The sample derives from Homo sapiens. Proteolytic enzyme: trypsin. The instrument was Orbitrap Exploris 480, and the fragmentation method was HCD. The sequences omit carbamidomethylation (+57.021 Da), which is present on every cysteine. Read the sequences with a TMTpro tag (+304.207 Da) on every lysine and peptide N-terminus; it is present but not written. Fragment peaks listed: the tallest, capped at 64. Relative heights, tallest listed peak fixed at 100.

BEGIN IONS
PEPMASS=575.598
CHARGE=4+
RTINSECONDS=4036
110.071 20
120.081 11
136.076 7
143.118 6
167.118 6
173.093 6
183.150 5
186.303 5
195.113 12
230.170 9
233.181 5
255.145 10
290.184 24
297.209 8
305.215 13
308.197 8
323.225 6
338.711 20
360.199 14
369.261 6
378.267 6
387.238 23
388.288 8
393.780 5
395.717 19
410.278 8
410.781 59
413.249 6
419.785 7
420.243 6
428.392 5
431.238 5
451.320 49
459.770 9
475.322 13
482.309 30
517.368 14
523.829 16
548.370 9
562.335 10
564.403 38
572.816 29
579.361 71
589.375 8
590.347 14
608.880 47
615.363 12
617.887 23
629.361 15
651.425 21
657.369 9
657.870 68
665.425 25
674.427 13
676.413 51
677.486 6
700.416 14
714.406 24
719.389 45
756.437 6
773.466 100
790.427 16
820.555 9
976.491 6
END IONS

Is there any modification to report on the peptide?
Yes. Modification entry: phosphorylation on T2.

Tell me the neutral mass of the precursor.
A neutral mass of 2298.363 Da follows from (m/z − 1.00728) × 4.

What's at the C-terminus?
R, arginine.

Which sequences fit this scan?
#1 KT[Phospho]PELGIVPPPPIPR (90%)

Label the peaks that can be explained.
{"482.309": "y4+", "579.361": "y5+ +P", "290.184": "y5++", "676.413": "y6+ +P", "338.711": "y6++", "773.466": "y7+ +P", "387.238": "y7++", "369.261": "b1++ +K", "459.770": "b2++ +T[Phospho]", "572.816": "b4++ +PE", "629.361": "b5++ +L", "657.870": "b6++ +G", "714.406": "b7++ +I", "255.145": "y2-NH3+", "562.335": "y5-NH3+", "756.437": "y7-NH3+", "820.555": "b2-H3PO4+", "410.781": "b2-H3PO4++", "523.829": "b4-H3PO4++", "608.880": "b6-H3PO4++", "665.425": "b7-H3PO4++", "167.118": "internal PP-CO", "195.113": "internal PP", "308.197": "internal PPI", "305.215": "cleaved tag"}